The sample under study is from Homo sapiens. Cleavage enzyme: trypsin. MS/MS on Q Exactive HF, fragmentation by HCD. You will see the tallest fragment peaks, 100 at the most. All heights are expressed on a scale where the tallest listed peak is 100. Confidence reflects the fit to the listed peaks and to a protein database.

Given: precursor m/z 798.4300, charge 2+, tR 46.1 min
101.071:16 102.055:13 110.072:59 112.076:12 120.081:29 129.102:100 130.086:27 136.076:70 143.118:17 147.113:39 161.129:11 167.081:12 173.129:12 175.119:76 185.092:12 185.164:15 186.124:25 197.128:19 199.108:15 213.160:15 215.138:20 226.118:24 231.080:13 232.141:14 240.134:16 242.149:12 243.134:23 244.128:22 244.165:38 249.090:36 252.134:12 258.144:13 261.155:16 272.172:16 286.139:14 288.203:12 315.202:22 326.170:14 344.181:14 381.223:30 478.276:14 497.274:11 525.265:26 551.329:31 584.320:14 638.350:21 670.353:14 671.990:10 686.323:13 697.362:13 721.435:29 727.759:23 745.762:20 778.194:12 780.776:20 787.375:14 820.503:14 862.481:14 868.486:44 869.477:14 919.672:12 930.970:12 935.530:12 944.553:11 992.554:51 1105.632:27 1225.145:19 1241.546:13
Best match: IETM(ox)LGDVAVAVHPK
Conf.: 99%
Also possible: none
Molecular formula: C70H118N18O22S | Calculated monoisotopic mass: 1594.8389 Da | Intensity explained: 38% | Bonds covered: 11 of 14 | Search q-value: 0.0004 | From protein: Valine--tRNA ligase (VARS1, P26640) | Precursor neutral mass: 1594.845 Da | Order not fixed by the main ion series: I1-E2, A9-V10, A11-V12
Peak labels:
- imm E, 102.055
- imm H, 110.072
- y1-H2O, 129.102
- y1-NH3, 130.086
- y1, 147.113
- a2, 215.138
- internal AVA, 242.149
- b2, 243.134
- y2, 244.165
- internal LGD, 286.139
- b3-H2O, 326.170
- b3, 344.181
- y3, 381.223
- y5, 551.329
- y7, 721.435
- y8, 820.503
- y9, 935.530
- y10, 992.554
- y11, 1105.632